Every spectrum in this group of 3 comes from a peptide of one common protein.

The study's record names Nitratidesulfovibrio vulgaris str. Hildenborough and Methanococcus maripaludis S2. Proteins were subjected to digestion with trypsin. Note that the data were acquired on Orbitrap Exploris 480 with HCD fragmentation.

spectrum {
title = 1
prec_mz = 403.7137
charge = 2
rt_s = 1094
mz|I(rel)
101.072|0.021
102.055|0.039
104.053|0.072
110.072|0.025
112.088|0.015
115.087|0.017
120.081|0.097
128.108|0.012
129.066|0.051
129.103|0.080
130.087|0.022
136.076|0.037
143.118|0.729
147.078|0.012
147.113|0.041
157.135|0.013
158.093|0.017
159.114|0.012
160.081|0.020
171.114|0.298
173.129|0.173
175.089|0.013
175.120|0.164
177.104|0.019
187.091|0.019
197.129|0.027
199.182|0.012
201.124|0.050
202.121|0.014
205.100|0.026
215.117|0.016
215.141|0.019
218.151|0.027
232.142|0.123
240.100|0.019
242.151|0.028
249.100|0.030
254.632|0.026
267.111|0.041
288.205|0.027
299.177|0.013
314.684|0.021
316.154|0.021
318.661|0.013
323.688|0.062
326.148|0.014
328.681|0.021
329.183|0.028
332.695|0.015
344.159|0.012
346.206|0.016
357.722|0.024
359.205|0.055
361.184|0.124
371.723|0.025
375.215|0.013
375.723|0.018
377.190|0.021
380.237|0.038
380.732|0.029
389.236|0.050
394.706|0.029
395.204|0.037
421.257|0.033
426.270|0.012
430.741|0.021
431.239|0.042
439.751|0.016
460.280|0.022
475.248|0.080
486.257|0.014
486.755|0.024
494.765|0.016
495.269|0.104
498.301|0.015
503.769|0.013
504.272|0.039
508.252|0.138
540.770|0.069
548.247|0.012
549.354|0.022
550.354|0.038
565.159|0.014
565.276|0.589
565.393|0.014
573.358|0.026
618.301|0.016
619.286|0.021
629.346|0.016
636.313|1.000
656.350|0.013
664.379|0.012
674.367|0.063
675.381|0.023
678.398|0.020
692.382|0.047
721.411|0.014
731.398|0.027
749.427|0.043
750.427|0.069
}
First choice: GLAGFEGR, 99%
Matched peaks:
ion	m/z
y6	636.313
a2	143.118
y5	565.276
b2	171.114
y1	175.120
y4	508.252
y3	361.184
y2	232.142
imm F	120.081
int. AG	129.066
imm E	102.055
precursor-NH3++	395.204
precursor-H2O++	394.706
b3	242.151
y4++	254.632
int. GF	205.100
y6-NH3	619.286
int. AG-CO	101.072
int. GF-CO	177.104
y1-NH3	158.093
y6-H2O	618.301
y2-NH3	215.117
imm R-NH3	112.088
b4	299.177
y6++	318.661
y3-NH3	344.159
y5-NH3	548.247

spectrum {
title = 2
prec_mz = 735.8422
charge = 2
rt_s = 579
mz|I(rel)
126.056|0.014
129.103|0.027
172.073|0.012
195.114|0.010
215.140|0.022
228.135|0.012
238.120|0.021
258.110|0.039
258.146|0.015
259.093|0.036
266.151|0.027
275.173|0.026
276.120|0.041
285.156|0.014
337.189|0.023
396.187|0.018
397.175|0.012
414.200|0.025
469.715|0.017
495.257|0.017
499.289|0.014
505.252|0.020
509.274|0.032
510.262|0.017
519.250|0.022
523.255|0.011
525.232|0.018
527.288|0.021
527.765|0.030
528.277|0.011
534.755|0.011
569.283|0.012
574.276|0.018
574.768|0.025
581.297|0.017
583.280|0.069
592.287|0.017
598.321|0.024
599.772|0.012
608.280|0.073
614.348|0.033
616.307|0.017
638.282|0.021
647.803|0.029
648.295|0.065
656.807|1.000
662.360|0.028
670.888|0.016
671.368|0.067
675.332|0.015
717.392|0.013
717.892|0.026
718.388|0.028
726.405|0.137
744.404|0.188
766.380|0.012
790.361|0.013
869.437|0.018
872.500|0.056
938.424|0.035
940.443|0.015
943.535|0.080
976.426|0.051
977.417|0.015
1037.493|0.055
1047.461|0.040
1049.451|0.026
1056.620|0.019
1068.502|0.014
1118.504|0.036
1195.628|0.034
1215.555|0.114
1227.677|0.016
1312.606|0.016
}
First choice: ASPPAAGEDKGDVQE, 99%
Matched peaks:
ion	m/z
y13++	656.807
y12	1215.555
y12++	608.280
y13-NH3++	648.295
y9	976.426
y2	276.120
y10	1047.461
y2-H2O	258.110
y11	1118.504
y2-NH3	259.093
y13-H2O++	647.803
int. PPA	266.151
int. PPAA	337.189
b3-H2O	238.120
b6	495.257
y13	1312.606
y6	675.332
y7	790.361
a3	228.135
y12-NH3++	599.772
int. PPAAGE	523.255
int. PP	195.114
Probably mixed in: ELGNLAKPTRDQK, charge 2, m/z 735.41; its peaks: y2 275.173, b4 414.200, b5 527.288, b6 598.321, y6 744.404, y7 872.500, y8 943.535, y9 1056.620, y11 1227.677

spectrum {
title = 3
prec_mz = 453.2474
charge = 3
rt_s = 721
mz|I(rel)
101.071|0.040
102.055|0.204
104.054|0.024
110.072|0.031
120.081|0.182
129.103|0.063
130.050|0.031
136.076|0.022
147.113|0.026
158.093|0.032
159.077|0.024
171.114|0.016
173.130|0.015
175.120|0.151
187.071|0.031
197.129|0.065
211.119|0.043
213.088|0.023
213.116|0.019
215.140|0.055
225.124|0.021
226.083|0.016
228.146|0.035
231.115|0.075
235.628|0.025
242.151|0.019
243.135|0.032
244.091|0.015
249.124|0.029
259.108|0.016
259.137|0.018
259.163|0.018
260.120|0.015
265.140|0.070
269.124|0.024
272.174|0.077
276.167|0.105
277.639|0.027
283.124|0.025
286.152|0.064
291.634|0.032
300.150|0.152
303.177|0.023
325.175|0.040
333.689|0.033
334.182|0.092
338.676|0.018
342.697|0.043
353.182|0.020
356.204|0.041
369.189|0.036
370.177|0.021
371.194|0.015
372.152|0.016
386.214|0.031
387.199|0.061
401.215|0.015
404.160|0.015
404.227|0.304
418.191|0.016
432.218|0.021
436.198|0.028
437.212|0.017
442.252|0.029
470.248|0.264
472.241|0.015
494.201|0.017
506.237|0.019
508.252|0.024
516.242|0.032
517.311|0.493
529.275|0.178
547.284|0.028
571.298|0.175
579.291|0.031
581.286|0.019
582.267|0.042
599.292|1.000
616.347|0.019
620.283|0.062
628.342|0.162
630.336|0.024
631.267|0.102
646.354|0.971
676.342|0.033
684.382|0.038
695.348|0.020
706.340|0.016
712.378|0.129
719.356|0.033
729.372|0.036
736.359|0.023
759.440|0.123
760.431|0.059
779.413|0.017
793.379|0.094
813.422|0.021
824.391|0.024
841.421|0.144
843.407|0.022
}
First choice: ARQNEIEIQTR, 99%
Matched peaks:
ion	m/z
b5	599.292
y5	646.354
y4	517.311
y3	404.227
b4	470.248
imm E	102.055
a5	571.298
y5-H2O	628.342
b5++	300.150
y1	175.120
b7	841.421
b6	712.378
y6	759.440
y2	276.167
y3-NH3	387.199
int. EI-CO	215.140
b2-NH3	211.119
b5-NH3	582.267
b3	356.204
imm Q	101.071
a6	684.382
b2	228.146
int. EI	243.135
b5-NH3++	291.634
y1-NH3	158.093
y3-H2O	386.214
a4	442.252
b4++	235.628
b7-NH3	824.391
a7	813.422
int. EI-H2O	225.124
int. EIQ-H2O	353.182
b6-NH3	695.348
b5-H2O	581.286
int. IQ	242.151
int. QNE	372.152
int. EIQT	472.241
int. EIQ	371.194

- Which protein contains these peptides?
  Flagellar assembly factor FliW (fliW, Q72EP7, Nitratidesulfovibrio vulgaris).

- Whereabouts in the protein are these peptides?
  ARQNEIEIQTR (2-12), GLAGFEGR (29-36), ASPPAAGEDKGDVQE (159-173).

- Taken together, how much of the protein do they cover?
  Residues covered: 34; residues in the protein: 173; coverage: 20%.